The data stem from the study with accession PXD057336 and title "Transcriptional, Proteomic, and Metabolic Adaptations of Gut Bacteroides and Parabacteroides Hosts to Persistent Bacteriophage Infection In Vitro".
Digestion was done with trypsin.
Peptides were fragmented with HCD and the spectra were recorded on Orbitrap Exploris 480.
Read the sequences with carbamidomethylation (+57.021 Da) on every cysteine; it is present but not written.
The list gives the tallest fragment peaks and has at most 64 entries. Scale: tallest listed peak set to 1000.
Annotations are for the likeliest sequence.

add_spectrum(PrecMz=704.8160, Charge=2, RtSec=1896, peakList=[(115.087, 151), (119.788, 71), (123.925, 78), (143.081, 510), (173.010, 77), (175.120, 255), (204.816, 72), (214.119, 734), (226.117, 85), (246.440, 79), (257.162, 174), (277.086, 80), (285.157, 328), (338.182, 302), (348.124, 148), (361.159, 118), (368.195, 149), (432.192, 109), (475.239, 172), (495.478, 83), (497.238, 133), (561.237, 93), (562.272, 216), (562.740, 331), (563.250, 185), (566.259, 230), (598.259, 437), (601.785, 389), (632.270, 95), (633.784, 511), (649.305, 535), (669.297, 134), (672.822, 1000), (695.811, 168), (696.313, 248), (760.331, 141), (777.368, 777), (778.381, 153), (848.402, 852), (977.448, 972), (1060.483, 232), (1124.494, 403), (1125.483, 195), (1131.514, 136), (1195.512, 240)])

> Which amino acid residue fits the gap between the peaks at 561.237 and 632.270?
The two peaks differ by 71.033; this matches alanine (A), residue mass 71.037.

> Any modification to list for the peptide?
Yes - oxidation on M5.

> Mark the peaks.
{"y1 +R": 175.12, "y2 +Y": 338.18, "y3 +H": 475.24, "y4 +S": 562.27, "y5 +S": 649.31, "y6 +Q": 777.37, "y7 +A": 848.40, "y8 +E": 977.45, "y9 +M(+15.99)": 1124.49, "y9^2+": 562.74, "y10 +A": 1195.51, "y10^2+": 598.26, "y11^2+ +A": 633.78, "y12^2+ +A": 669.30, "b2 +AA": 143.08, "b3 +A": 214.12, "b4 +A": 285.16, "b5 +M(+15.99)": 432.19, "b6 +E": 561.24, "b7 +A": 632.27, "b8 +Q": 760.33, "y9-CH4SO": 1060.48, "y10-CH4SO": 1131.51, "y10-CH4SO^2+": 566.26, "y11-CH4SO^2+": 601.79, "b5-CH4SO": 368.20, "b6-CH4SO": 497.24, "a2": 115.09, "a4": 257.16, "prec-CH4SO^2+": 672.82, "prec-H2O^2+": 695.81, "prec-NH3^2+": 696.31, "int(M(+15.99)E)": 277.09, "int(AM(+15.99)E)": 348.12}

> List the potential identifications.
AAAAM(+15.99)EAQSSHYR [99%]

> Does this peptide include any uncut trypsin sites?
No site was missed.

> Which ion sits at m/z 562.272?
m/z 562.272 is assigned as y4, that is, the last 4 residues (SHYR), charge 1+.

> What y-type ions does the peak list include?
y1, y2, y3, y4, y5, y6, y7, y8, y9, y10, y11 and y12.

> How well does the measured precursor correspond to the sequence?
Calc. m/z 704.8173, error -1.9 ppm.